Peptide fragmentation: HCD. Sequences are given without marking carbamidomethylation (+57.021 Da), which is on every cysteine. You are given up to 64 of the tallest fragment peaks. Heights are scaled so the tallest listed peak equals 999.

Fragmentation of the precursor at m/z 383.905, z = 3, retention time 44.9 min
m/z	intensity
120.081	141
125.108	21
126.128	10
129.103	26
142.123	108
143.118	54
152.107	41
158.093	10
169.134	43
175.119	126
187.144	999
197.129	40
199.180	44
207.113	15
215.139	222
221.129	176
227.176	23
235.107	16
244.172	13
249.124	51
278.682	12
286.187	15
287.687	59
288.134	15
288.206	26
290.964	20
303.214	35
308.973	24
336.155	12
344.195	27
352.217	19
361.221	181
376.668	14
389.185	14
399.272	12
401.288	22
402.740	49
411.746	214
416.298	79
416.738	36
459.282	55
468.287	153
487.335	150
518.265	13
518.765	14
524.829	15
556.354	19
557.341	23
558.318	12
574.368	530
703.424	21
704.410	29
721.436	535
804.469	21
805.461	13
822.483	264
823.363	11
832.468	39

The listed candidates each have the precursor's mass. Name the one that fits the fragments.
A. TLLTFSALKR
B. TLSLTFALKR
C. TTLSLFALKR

TLLTFSALKR, choice A. Matched b and y fragment ions: 14 for A, 8 for B and 6 for C.

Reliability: very high
Peak labels:
mz,ion
120.081,imm. F
158.093,y1-NH3
175.119,y1
187.144,a2
197.129,b2-H2O
199.180,internal-LL-CO
207.113,internal-FS-CO
215.139,b2
221.129,internal-TF-CO
227.176,internal-LL
235.107,internal-FS
244.172,y4++
249.124,internal-TF
278.682,y5-H2O++
286.187,y2-NH3
287.687,y5++
303.214,y2
336.155,internal-TFS
352.217,y6-H2O++
361.221,y6++
399.272,y3-NH3
402.740,y7-H2O++
411.746,y7++
416.298,y3
459.282,y8-H2O++
468.287,y8++
487.335,y4
524.829,y9++
556.354,y5-H2O
557.341,y5-NH3
574.368,y5
703.424,y6-H2O
704.410,y6-NH3
721.436,y6
804.469,y7-H2O
805.461,y7-NH3
822.483,y7